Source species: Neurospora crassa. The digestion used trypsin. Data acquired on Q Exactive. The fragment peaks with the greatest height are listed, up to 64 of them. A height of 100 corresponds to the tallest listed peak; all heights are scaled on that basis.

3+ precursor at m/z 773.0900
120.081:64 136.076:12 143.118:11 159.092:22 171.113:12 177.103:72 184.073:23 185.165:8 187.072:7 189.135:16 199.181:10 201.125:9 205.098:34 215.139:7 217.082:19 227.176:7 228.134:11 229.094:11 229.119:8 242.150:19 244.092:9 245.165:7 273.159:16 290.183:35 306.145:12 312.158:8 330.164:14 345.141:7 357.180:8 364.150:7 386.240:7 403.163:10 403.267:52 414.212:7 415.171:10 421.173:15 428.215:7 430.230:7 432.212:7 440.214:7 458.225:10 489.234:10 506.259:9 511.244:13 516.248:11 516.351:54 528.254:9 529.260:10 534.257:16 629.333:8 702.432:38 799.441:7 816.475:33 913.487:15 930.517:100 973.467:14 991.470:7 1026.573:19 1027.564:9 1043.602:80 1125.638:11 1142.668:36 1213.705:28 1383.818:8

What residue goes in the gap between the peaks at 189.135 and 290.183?
Spacing 101.048 -> threonine (T), residue mass 101.048.

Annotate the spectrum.
930.517 (y7+), 1043.602 (y8+), 177.103 (a2+), 120.081 (F immonium), 516.351 (y4+), 403.267 (y3+), 702.432 (y5+), 1142.668 (y9+), 290.183 (y2+), 205.098 (b2+), 816.475 (y6+), 1213.705 (y10+), 159.092 (W immonium), 217.082 (internal-TD), 1026.573 (y8-NH3+), 242.150 (internal-AGL), 189.135 (y1+), 534.257 (b5+), 273.159 (y2-NH3+), 421.173 (b4+), 913.487 (y7-NH3+), 330.164 (internal-TDL), 973.467 (b10-H2O+), 171.113 (internal-GL), 306.145 (b3+), 228.134 (internal-LN), 516.248 (b5-H2O+), 229.094 (internal-NN), 1125.638 (y9-NH3+), 143.118 (internal-GL-CO), 415.171 (internal-NNW), 403.163 (b4-H2O+), 199.181 (internal-LL-CO), 244.092 (internal-DAG), 506.259 (a5+), 528.254 (internal-LNNW), 201.125 (internal-DL-CO), 312.158 (internal-TDL-H2O), 357.180 (internal-DAGL), 229.119 (internal-DL), 629.333 (b6-H2O+), 1383.818 (y12+), 414.212 (internal-NWL), 991.470 (b10+), 386.240 (y3-NH3+), 187.072 (internal-DA), 364.150 (internal-FTD), 215.139 (internal-LT), 227.176 (internal-LL), 799.441 (y6-NH3+), 345.141 (internal-TDAG)

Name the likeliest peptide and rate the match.
1) GFTDLLTDAGLAVLNNWLLTR[+14.0157]	90%